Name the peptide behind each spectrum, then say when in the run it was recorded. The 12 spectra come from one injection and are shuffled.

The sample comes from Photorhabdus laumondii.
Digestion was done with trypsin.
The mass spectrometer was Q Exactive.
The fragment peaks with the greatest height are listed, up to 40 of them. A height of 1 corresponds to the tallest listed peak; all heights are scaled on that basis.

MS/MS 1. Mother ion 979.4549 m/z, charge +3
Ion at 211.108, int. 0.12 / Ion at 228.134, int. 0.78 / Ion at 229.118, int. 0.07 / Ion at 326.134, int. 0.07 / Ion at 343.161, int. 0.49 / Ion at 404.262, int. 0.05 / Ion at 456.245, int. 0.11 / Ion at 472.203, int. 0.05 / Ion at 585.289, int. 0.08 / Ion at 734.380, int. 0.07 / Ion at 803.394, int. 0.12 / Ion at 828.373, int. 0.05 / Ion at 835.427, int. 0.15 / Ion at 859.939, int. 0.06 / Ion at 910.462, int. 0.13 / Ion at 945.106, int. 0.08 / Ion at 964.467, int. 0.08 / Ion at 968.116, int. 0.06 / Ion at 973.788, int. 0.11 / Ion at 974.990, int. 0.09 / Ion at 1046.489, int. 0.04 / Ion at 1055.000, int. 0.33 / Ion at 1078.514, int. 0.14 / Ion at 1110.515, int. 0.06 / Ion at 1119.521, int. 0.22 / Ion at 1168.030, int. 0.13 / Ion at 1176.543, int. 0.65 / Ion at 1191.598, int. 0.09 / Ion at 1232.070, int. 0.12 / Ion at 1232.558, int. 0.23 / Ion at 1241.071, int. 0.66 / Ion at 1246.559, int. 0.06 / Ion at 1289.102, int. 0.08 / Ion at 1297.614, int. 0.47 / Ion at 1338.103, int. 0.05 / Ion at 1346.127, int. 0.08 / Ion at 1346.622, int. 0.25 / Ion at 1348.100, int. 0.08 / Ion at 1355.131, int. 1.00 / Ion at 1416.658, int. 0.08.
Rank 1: NLDLENEC(cam)ETLREELNETNSETKR
Probability correct: 99%
Peak labels:
211.108,b2-NH3
228.134,b2
229.118,LD internal
326.134,b3-NH3
343.161,b3
404.262,y3
456.245,b4
472.203,DLEN internal
585.289,b5
734.380,y6
803.394,y13²⁺
828.373,b7
835.427,y7
859.939,y14²⁺
910.462,y15²⁺
964.467,y8
973.788,parent-NH3³⁺
974.990,y16²⁺
1046.489,y17-NH3²⁺
1055.000,y17²⁺
1078.514,y9
1110.515,y18-H2O²⁺
1119.521,y18²⁺
1168.030,y19-NH3²⁺
1176.543,y19²⁺
1191.598,y10
1232.558,y20-NH3²⁺
1241.071,y20²⁺
1289.102,y21-NH3²⁺
1297.614,y21²⁺
Eluted at 46.7 min

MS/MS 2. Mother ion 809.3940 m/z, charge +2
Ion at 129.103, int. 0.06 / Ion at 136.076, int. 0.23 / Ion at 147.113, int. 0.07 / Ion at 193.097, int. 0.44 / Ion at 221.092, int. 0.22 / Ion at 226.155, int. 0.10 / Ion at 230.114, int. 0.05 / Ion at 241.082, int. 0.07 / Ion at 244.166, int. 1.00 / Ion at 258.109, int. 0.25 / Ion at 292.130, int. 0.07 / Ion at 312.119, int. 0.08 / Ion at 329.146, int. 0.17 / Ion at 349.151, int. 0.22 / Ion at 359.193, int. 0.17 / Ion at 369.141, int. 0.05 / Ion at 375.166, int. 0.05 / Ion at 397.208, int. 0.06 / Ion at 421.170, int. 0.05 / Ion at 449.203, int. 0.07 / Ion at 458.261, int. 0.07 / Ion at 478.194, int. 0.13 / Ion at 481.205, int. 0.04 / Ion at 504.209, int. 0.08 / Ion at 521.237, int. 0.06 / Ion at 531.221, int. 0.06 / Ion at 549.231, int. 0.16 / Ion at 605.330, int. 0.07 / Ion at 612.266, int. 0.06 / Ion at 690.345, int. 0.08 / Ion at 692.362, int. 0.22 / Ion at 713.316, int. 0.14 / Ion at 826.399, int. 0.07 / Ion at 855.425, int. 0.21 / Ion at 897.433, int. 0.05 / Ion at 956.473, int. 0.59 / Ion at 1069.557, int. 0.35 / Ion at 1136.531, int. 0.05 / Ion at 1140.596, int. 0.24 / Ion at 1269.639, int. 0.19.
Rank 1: GYQEAITYSFVDPK
Probability correct: 99%
Peak labels:
129.103,y1-H2O
136.076,immonium Y
147.113,y1
193.097,a2
221.092,b2
226.155,y2-H2O
230.114,QE-CO internal
244.166,y2
258.109,QE internal
292.130,YQ internal
329.146,QEA internal
349.151,b3
359.193,y3
421.170,YQE internal
449.203,SFVD internal
458.261,y4
478.194,b4
521.237,a5
531.221,b5-H2O
549.231,b5
605.330,y5
690.345,y12-H2O²⁺
692.362,y6
855.425,y7
956.473,y8
1069.557,y9
1140.596,y10
1269.639,y11
Eluted at 47.2 min

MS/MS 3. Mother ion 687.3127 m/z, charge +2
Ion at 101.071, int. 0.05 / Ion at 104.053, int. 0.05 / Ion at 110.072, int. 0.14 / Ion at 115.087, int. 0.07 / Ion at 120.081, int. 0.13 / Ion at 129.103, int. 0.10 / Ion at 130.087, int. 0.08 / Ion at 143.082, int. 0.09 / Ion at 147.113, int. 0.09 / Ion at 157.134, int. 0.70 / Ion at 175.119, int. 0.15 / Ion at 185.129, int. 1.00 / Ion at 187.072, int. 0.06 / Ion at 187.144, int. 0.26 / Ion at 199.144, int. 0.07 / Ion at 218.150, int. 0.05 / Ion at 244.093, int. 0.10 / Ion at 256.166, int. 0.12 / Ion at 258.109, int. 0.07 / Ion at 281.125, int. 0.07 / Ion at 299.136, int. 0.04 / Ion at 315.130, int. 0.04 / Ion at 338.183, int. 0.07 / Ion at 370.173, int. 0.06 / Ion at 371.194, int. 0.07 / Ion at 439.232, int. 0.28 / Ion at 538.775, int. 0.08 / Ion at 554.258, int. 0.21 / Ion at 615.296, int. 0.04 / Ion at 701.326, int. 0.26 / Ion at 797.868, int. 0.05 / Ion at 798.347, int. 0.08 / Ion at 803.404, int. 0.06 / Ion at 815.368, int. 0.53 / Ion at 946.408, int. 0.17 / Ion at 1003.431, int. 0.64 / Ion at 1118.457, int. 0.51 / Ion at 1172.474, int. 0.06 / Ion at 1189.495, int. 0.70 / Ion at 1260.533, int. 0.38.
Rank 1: IAADGMNFDTYR
Probability correct: 99%
Peak labels:
104.053,immonium M
115.087,AA-CO internal
120.081,immonium F
143.082,AA internal
157.134,a2
175.119,y1
185.129,b2
187.072,AD internal
244.093,ADG internal
256.166,b3
258.109,AAD internal
315.130,AADG internal
338.183,y2
371.194,b4
439.232,y3
554.258,y4
701.326,y5
798.347,y6-NH3
815.368,y6
946.408,y7
1003.431,y8
1118.457,y9
1172.474,y10-NH3
1189.495,y10
1260.533,y11
Eluted at 36.9 min

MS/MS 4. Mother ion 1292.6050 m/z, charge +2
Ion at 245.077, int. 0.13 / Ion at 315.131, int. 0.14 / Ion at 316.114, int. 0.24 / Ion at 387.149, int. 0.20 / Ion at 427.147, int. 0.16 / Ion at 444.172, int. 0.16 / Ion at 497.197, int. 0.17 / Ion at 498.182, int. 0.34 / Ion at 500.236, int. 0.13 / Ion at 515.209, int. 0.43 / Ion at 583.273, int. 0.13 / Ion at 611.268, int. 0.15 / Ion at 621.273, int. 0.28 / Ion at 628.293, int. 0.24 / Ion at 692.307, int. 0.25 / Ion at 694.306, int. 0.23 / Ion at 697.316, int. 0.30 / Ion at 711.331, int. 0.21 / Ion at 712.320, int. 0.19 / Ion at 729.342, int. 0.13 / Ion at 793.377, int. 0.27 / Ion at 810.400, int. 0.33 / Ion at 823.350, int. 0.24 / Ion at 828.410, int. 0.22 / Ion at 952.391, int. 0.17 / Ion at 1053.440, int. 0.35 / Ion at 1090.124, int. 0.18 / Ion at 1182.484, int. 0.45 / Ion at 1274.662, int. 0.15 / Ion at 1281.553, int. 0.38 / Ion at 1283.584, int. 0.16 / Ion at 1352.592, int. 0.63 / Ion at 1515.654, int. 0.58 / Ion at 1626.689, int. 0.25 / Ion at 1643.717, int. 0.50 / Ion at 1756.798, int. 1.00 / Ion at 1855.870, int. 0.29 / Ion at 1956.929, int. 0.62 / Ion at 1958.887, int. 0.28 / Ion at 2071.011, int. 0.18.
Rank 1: QADEAITVLQYAVETEMASEEEK
Probability correct: 99%
Peak labels:
245.077,DE internal
315.131,b3
316.114,ADE internal
387.149,ADEA internal
427.147,b4-NH3
444.172,b4
497.197,b5-H2O
498.182,b5-NH3
515.209,b5
611.268,b6-NH3
621.273,y5
628.293,b6
692.307,y6
711.331,b7-H2O
712.320,b7-NH3
729.342,b7
810.400,b8-H2O
823.350,y7
828.410,b8
952.391,y8
1053.440,y9
1182.484,y10
1281.553,y11
1352.592,y12
1515.654,y13
1626.689,y14-NH3
1643.717,y14
1756.798,y15
1855.870,y16
1956.929,y17
Eluted at 75.2 min

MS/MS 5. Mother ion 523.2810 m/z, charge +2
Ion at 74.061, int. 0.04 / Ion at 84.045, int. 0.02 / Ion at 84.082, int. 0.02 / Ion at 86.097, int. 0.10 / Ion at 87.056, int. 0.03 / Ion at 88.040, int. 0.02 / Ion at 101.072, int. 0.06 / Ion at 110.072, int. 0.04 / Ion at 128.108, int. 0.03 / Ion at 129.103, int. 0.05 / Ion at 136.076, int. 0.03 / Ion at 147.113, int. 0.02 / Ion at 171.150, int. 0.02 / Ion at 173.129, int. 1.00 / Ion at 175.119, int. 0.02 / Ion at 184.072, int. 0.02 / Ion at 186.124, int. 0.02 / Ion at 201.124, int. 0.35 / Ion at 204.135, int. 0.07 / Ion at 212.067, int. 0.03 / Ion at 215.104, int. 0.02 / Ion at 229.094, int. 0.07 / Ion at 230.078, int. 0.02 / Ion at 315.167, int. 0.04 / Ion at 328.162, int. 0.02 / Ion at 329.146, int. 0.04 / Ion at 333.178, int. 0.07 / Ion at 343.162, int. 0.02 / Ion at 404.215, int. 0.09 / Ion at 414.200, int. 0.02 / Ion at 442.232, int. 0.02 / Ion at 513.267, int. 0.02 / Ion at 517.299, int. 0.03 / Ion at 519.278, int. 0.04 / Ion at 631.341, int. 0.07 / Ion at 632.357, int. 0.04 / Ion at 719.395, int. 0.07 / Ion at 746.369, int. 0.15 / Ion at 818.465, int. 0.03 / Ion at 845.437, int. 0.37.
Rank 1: TVVDNLAEGK
Probability correct: 99%
Peak labels:
74.061,a1
84.045,immonium E-H2O
84.082,immonium K-NH3
86.097,immonium L/I
87.056,immonium N
88.040,immonium D
129.103,y1-H2O
147.113,y1
173.129,a2
186.124,y2-H2O
201.124,b2
204.135,y2
215.104,VD internal
230.078,DN internal
315.167,y3-H2O
329.146,VDN internal
333.178,y3
343.162,DNL internal
404.215,y4
414.200,DNLA internal
442.232,VDNL internal
517.299,y5
631.341,y6
746.369,y7
845.437,y8
Eluted at 22.7 min

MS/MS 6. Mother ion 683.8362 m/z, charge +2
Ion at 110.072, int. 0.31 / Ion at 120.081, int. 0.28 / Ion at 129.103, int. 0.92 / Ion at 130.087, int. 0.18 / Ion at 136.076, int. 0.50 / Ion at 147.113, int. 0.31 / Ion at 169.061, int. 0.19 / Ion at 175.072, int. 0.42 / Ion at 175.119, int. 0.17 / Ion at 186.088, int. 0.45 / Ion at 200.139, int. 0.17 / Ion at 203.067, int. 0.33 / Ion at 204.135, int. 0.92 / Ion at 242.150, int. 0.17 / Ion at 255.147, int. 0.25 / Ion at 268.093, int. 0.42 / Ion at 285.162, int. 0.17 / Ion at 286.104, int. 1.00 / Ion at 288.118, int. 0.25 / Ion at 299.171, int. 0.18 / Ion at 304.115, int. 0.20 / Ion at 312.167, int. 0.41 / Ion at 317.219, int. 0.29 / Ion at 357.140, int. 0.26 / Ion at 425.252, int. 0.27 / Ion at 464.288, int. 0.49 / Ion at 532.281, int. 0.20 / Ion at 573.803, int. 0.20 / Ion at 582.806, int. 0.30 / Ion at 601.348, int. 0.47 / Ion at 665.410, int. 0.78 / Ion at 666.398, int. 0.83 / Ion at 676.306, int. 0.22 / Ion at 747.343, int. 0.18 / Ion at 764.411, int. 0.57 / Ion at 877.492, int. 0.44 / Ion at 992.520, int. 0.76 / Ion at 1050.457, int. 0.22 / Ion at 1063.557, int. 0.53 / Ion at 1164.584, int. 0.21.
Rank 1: DSTADLYHFIGK
Probability correct: 99%
Peak labels:
110.072,immonium H
120.081,immonium F
129.103,y1-H2O
130.087,y1-NH3
136.076,immonium Y
147.113,y1
175.072,a2
203.067,b2
204.135,y2
286.104,b3-H2O
288.118,TAD internal
304.115,b3
317.219,y3
357.140,b4-H2O
464.288,y4
532.281,y9²⁺
573.803,y10-H2O²⁺
582.806,y10²⁺
601.348,y5
764.411,y6
877.492,y7
992.520,y8
1050.457,b9
1063.557,y9
Eluted at 44.9 min

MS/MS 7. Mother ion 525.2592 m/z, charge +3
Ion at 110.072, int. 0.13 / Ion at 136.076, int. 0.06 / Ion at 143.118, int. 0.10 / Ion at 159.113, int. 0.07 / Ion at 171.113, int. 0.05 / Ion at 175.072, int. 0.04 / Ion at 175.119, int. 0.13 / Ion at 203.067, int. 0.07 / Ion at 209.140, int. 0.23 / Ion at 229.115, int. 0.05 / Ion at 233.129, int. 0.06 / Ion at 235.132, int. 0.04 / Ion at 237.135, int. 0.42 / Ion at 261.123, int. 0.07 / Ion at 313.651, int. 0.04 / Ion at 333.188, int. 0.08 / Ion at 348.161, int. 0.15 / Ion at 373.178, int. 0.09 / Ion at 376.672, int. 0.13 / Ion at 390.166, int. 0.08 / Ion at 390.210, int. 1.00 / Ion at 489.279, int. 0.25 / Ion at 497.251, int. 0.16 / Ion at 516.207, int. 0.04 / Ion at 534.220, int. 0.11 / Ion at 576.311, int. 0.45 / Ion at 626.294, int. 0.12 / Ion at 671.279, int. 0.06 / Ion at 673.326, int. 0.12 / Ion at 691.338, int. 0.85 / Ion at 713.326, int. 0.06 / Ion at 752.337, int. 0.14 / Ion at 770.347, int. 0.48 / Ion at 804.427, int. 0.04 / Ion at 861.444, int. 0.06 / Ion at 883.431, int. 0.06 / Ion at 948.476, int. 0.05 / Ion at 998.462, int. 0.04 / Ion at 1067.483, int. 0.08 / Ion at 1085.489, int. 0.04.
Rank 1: HVPYESGIDSVGSAR
Probability correct: 99%
Peak labels:
110.072,immonium H
136.076,immonium Y
143.118,GI-CO internal
171.113,GI internal
175.072,DS-CO internal
175.119,y1
203.067,DS internal
209.140,a2
229.115,ID internal
233.129,PY-CO internal
237.135,b2
261.123,PY internal
313.651,b5²⁺
333.188,y3
348.161,b6-H2O²⁺
373.178,SGID internal
376.672,b7-H2O²⁺
390.166,PYE internal
390.210,y4
489.279,y5
497.251,b4
534.220,PYESG internal
576.311,y6
626.294,b5
673.326,y7-H2O
691.338,y7
713.326,b6
752.337,b7-H2O
770.347,b7
804.427,y8
861.444,y9
883.431,b8
948.476,y10
998.462,b9
1067.483,b10-H2O
1085.489,b10
Eluted at 23.7 min

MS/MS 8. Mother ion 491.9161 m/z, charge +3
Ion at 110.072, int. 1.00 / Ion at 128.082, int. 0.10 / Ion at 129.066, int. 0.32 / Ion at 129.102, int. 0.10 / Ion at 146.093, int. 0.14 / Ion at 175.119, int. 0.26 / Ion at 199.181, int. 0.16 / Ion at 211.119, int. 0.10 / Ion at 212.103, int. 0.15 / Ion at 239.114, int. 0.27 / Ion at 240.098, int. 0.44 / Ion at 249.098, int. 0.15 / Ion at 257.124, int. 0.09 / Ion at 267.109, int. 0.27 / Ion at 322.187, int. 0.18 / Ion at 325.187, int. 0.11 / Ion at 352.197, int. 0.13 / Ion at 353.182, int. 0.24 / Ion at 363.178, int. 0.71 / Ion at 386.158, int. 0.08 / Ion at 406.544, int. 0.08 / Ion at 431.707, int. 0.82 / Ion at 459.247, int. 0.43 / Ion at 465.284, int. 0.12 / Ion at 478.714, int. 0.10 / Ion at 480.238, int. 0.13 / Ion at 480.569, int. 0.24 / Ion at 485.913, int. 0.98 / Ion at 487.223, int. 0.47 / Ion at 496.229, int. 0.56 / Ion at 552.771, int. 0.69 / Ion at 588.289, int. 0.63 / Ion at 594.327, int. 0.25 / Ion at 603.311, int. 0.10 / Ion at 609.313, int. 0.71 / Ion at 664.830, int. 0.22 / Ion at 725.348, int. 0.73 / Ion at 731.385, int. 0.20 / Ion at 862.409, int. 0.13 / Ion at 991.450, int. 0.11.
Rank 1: QQLIEHHEHFR
Probability correct: 99%
Peak labels:
110.072,immonium H
175.119,y1
239.114,b2-H2O
240.098,b2-NH3
249.098,EH-H2O internal
257.124,b2
267.109,EH internal
322.187,y2
352.197,b3-H2O
353.182,b3-NH3
363.178,y5²⁺
406.544,y9³⁺
431.707,y6²⁺
459.247,y3
465.284,b4-H2O
485.913,parent-H2O³⁺
487.223,y7-H2O²⁺
496.229,y7²⁺
552.771,y8²⁺
588.289,y4
594.327,b5-H2O
609.313,y9²⁺
664.830,y10-NH3²⁺
725.348,y5
731.385,b6-H2O
862.409,y6
991.450,y7
Eluted at 13.9 min

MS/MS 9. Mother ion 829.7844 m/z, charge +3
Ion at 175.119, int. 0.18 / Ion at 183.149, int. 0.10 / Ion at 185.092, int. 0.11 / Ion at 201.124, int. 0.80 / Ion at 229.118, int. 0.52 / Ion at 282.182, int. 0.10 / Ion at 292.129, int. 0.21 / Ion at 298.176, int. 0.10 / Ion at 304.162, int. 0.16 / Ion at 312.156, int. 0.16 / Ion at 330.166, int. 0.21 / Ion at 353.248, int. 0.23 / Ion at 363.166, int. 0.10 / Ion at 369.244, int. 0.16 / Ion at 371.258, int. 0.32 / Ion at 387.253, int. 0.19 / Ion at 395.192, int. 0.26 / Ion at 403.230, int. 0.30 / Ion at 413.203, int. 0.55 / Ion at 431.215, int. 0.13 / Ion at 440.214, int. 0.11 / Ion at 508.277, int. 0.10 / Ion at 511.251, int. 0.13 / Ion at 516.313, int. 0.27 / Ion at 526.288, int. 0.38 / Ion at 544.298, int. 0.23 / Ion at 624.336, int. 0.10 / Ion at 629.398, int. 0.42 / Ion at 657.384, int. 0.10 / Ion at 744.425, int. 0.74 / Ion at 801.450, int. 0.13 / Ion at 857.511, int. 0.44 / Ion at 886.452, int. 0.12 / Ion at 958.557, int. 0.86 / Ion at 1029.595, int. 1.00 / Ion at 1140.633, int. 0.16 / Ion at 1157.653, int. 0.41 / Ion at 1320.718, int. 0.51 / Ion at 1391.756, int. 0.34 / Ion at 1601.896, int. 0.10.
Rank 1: DITTLLDNPLAYQATIDLLVER
Probability correct: 99%
Peak labels:
175.119,y1
201.124,a2
229.118,b2
282.182,PLA internal
292.129,YQ internal
304.162,y2
312.156,b3-H2O
330.166,b3
363.166,AYQ internal
403.230,y3
413.203,b4-H2O
431.215,b4
440.214,LDNP internal
516.313,y4
526.288,b5-H2O
544.298,b5
629.398,y5
657.384,b6
744.425,y6
801.450,y14²⁺
857.511,y7
886.452,b8
958.557,y8
1029.595,y9
1140.633,y10-NH3
1157.653,y10
1320.718,y11
1391.756,y12
1601.896,y14
Eluted at 86.0 min

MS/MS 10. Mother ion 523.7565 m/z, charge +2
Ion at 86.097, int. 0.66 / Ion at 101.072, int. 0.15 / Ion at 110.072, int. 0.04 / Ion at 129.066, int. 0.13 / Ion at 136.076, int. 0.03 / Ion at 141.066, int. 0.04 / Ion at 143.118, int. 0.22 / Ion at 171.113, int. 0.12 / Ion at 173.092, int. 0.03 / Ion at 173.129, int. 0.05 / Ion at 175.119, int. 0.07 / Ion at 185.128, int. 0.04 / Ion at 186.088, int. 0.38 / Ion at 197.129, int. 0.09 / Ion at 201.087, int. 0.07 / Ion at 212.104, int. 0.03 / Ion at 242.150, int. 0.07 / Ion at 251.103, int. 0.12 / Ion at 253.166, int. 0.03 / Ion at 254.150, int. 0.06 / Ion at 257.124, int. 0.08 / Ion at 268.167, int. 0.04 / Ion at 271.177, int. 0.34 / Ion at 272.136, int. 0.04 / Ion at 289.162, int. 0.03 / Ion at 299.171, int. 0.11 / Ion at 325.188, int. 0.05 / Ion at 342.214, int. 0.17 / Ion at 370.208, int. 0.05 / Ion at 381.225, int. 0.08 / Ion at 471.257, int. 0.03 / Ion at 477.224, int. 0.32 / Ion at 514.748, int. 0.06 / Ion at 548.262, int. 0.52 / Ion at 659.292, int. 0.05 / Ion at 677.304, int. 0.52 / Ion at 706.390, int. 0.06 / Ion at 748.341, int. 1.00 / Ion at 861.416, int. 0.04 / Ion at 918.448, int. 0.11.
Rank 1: GAGLAEAGMNR
Probability correct: 99%
Peak labels:
86.097,immonium L/I
101.072,a2
129.066,b2
143.118,GL-CO internal
171.113,GL internal
173.092,AE-CO internal
175.119,y1
185.128,LA internal
186.088,b3
201.087,AE internal
242.150,AGL internal
271.177,a4
272.136,y2-NH3
289.162,y2
299.171,b4
342.214,a5
370.208,b5
477.224,y4
514.748,parent-H2O²⁺
548.262,y5
659.292,y6-H2O
677.304,y6
748.341,y7
918.448,y9
Eluted at 18.8 min

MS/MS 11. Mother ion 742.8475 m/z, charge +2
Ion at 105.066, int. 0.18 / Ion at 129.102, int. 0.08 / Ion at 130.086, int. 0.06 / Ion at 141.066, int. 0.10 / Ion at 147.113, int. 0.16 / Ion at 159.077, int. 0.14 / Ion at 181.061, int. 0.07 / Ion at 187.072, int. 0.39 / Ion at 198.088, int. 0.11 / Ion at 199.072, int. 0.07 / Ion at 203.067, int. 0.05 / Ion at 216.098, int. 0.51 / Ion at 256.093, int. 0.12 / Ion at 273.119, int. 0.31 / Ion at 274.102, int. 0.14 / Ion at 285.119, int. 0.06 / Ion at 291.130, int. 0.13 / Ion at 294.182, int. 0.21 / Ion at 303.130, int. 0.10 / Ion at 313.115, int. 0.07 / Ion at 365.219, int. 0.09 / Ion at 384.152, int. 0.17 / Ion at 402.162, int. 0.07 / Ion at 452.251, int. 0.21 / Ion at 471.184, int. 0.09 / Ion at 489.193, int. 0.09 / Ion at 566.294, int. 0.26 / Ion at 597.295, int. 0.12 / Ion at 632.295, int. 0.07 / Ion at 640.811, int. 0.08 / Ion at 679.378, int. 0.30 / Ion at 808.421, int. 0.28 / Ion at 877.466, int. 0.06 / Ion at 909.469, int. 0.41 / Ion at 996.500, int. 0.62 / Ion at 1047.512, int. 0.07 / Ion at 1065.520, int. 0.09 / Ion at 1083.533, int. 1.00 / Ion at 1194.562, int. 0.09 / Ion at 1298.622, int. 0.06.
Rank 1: ADSQSSTELNSAFK
Probability correct: 99%
Peak labels:
129.102,y1-H2O
130.086,y1-NH3
147.113,y1
159.077,a2
187.072,b2
198.088,SQ-H2O internal
203.067,DS internal
216.098,SQ internal
256.093,b3-H2O
273.119,NSA internal
274.102,b3
285.119,SQS-H2O internal
294.182,y2
303.130,SQS internal
365.219,y3
384.152,b4-H2O
402.162,b4
452.251,y4
471.184,b5-H2O
489.193,b5
566.294,y5
597.295,y11-H2O²⁺
640.811,y12-H2O²⁺
679.378,y6
808.421,y7
909.469,y8
996.500,y9
1065.520,y10-H2O
1083.533,y10
1194.562,y11-NH3
1298.622,y12
Eluted at 24.9 min

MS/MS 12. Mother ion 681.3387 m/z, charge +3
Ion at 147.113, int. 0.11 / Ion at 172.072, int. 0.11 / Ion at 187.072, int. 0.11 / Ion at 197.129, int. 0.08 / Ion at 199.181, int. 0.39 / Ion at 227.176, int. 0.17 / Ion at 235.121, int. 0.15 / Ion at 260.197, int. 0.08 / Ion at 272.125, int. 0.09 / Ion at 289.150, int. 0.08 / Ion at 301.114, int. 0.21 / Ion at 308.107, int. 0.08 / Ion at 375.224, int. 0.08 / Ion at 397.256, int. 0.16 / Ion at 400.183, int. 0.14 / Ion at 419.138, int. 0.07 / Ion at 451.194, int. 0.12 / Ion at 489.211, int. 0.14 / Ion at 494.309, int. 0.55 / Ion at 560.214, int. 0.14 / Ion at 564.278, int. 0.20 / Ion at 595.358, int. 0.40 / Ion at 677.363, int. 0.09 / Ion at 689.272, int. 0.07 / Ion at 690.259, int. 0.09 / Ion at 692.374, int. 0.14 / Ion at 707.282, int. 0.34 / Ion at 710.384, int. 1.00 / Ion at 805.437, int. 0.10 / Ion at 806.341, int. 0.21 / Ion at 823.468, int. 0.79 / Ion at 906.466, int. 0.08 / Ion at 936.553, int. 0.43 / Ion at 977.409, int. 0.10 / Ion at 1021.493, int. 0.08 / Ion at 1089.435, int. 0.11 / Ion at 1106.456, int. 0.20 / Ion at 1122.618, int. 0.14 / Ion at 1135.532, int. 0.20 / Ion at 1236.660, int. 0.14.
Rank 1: VGDQC(cam)FVNGELIDTPHIK
Probability correct: 99%
Peak labels:
147.113,y1
172.072,NG internal
187.072,GE internal
235.121,PH internal
260.197,y2
272.125,b3
301.114,GDQ internal
308.107,C(cam)F internal
397.256,y3
400.183,b4
451.194,DTPH internal
494.309,y4
560.214,b5
595.358,y5
689.272,b6-H2O
690.259,b6-NH3
692.374,y6-H2O
707.282,b6
710.384,y6
823.468,y7
936.553,y8
977.409,b9
1089.435,b10-NH3
1106.456,b10
1122.618,y10
1236.660,y11
Likely co-fragmented peptide: LLNDTDMAIIDK, 2+, precursor 681.36. Ions: b2 227.176, y3 375.224, y8 906.466, y9 1021.493, y10 1135.532
Eluted at 43.6 min